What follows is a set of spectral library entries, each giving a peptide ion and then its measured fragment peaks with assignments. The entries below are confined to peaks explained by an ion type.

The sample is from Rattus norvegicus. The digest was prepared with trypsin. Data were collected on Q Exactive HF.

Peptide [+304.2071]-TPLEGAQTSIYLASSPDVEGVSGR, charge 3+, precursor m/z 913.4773
136.076 0.127 (Imm-Y)
249.160 0.068 (internal IY-CO)
257.125 0.070 (internal GAQ)
277.155 0.075 (internal IY)
319.173 0.080 (y_3)
406.262 0.218 (b_1)
475.262 0.160 (y_5)
604.305 0.067 (y_6)
616.399 0.239 (b_3)
703.373 0.308 (y_7)
745.441 0.455 (b_4)
802.463 0.698 (b_5)
873.499 1.000 (b_6)
915.452 0.769 (y_9)
1001.558 0.336 (b_7)
1002.485 0.374 (y_10)
1053.495 0.052 (y_21-NH3++)
1084.595 0.303 (b_8-H2O)
1089.517 0.685 (y_11)
1102.606 0.389 (b_8)
1142.541 0.052 (y_12-H2O)
1160.554 0.627 (y_12)
1171.628 0.583 (b_9-H2O)
1189.638 0.119 (b_9)
1273.637 0.286 (y_13)
1284.712 0.315 (b_10-H2O)
1302.723 0.096 (b_10)
1436.701 0.347 (y_14)
1465.786 0.067 (b_11)
Confidence: near certain, 99%

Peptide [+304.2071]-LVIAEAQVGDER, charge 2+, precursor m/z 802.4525
175.119 0.081 (y_1)
287.135 0.014 (y_2-NH3)
304.161 0.267 (y_2)
305.214 0.037 (whole tag)
390.303 0.045 (a_1)
418.298 0.128 (b_1)
476.210 0.013 (y_4)
517.367 0.102 (b_2)
575.278 0.012 (y_5)
630.451 0.072 (b_3)
701.488 0.054 (b_4)
703.336 0.012 (y_6)
774.374 0.094 (y_7)
830.530 0.076 (b_5)
901.567 0.047 (b_6)
903.415 0.027 (y_8)
974.453 0.078 (y_9)
1029.626 0.039 (b_7)
1087.538 0.096 (y_10)
1128.694 0.018 (b_8)
1186.605 0.130 (y_11)
1300.745 0.038 (b_10)
1603.890 1.000 (prec)
Confidence: near certain, 99%

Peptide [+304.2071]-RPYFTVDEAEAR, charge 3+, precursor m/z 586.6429
112.087 0.039 (Imm-R-NH3)
120.081 0.091 (Imm-F)
158.092 0.063 (y_1-NH3)
175.119 0.171 (y_1)
229.129 0.057 (y_2-NH3)
246.156 0.349 (y_2)
446.235 0.089 (y_4)
541.341 0.033 (b_2-NH3)
575.278 0.216 (y_5)
690.305 0.139 (y_6)
704.405 0.099 (b_3-NH3)
789.373 0.087 (y_7)
890.420 0.141 (y_8)
952.521 0.035 (b_5-NH3)
969.547 0.038 (b_5)
1037.489 0.094 (y_9)
1183.642 0.278 (b_7)
1284.690 0.055 (a_8)
1297.605 0.342 (y_11)
1312.685 0.281 (b_8)
1383.722 0.159 (b_9)
1512.764 0.202 (b_10)
1757.912 1.000 (prec)
Confidence: near certain, 99%

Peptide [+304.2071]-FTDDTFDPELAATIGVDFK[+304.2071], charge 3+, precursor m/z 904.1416
120.081 0.056 (Imm-F)
199.107 0.059 (internal PE-CO)
227.102 0.235 (internal PE)
263.102 0.025 (internal FD)
305.214 0.018 (whole tag)
340.186 0.088 (internal PEL)
342.129 0.063 (internal DPE)
411.223 0.036 (internal PELA)
451.319 0.111 (y_1)
452.283 0.031 (b_1)
553.330 0.018 (b_2)
598.388 0.178 (y_2)
668.357 0.040 (b_3)
713.415 0.213 (y_3)
783.384 0.099 (b_4)
812.483 0.100 (y_4)
866.421 0.041 (b_5-H2O)
869.504 0.382 (y_5)
884.431 0.155 (b_5)
982.589 0.075 (y_6)
1003.504 0.022 (a_6)
1013.489 0.053 (b_6-H2O)
1031.500 0.218 (b_6)
1083.636 0.061 (y_7)
1128.516 0.095 (b_7-H2O)
1146.526 1.000 (b_7)
1154.674 0.036 (y_8)
1225.710 0.021 (y_9)
1243.579 0.081 (b_8)
1344.628 0.017 (a_9)
1354.611 0.040 (b_9-H2O)
1372.622 0.261 (b_9)
1485.706 0.104 (b_10)
1556.743 0.084 (b_11)
Confidence: near certain, 99%

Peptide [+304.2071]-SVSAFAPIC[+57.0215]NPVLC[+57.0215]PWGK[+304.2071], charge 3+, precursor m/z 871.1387
120.081 0.140 (Imm-F)
169.134 0.140 (internal PV-CO)
183.149 0.117 (internal PI-CO)
197.129 0.095 (internal PV)
211.144 0.067 (internal PI)
256.145 0.055 (internal PW-CO)
275.081 0.090 (internal C[+57.0215]N)
284.140 0.044 (internal PW)
310.213 0.061 (internal PVL)
311.172 0.049 (internal NPV)
371.175 0.096 (internal PIC[+57.0215])
392.247 0.053 (b_1)
451.321 0.111 (y_1)
485.217 0.167 (internal PIC[+57.0215]N)
491.316 0.068 (b_2)
508.342 0.437 (y_2)
578.348 0.078 (b_3)
631.376 0.053 (b_4-H2O)
649.385 0.252 (b_4)
677.395 0.046 (y_3-NH3)
694.423 0.167 (y_3)
768.460 0.049 (a_5)
791.475 0.798 (y_4)
796.454 0.436 (b_5)
839.496 0.037 (a_6)
867.491 1.000 (b_6)
951.504 0.124 (y_5)
952.507 0.125 (y_5 M+1)
1077.629 0.093 (b_8)
Confidence: near certain, 99%

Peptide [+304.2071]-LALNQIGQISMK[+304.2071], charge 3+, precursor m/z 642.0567
186.087 0.113 (internal GQ)
228.134 0.059 (internal LN)
243.109 0.094 (internal NQ)
299.171 0.082 (internal ALN)
305.214 0.056 (whole tag)
418.298 0.184 (b_1)
451.320 0.406 (y_1)
489.335 0.603 (b_2)
582.360 0.259 (y_2)
602.419 0.630 (b_3)
669.392 0.832 (y_3)
716.462 0.543 (b_4)
782.475 0.229 (y_4)
816.525 0.095 (a_5)
827.494 0.082 (b_5-NH3)
844.520 1.000 (b_5)
950.529 0.049 (y_6-NH3)
957.604 0.156 (b_6)
967.556 0.191 (y_6)
1014.626 0.151 (b_7)
1142.684 0.062 (b_8)
Confidence: near certain, 99%